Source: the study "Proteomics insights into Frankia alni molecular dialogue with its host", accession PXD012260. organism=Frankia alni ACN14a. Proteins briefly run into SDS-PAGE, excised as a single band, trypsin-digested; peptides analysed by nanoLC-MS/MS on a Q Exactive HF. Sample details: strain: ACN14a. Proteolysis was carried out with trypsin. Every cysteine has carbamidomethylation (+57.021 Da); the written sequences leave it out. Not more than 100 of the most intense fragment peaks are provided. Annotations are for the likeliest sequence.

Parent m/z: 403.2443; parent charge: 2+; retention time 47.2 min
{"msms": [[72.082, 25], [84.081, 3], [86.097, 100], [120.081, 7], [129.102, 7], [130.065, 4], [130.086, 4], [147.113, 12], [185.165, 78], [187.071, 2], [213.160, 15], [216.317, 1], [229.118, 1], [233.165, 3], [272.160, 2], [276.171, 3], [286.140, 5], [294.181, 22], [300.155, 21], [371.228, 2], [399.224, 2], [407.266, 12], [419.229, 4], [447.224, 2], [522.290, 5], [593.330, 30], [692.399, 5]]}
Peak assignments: 86.097 [imm(L/I)]; 185.165 [a2+]; 593.330 [y5+]; 72.082 [imm(V)]; 294.181 [y2+]; 300.155 [internal ADL]; 213.160 [b2+]; 147.113 [y1+]; 407.266 [y3+]; 129.102 [y1-H2O+]; 120.081 [imm(F)]; 286.140 [internal VAD]; 692.399 [y6+]; 522.290 [y4+]; 130.086 [y1-NH3+]; 276.171 [y2-H2O+]; 84.081 [imm(K-NH3)]; 399.224 [b4+]; 371.228 [a4+]; 447.224 [internal ADLF]; 187.071 [internal AD]; 229.118 [internal DL]
Putative peptide: LVADLFK (99%)
Modifications: none
Elemental formula: C39H64N8O10
Error: -0.6 ppm
Source protein: Ribose-phosphate pyrophosphokinase (prs, Q0RCC1)
Position in protein: 118-124
Protein's organism: Frankia alni
Neutral mass: 804.474 Da
Order not fixed by the main ion series: none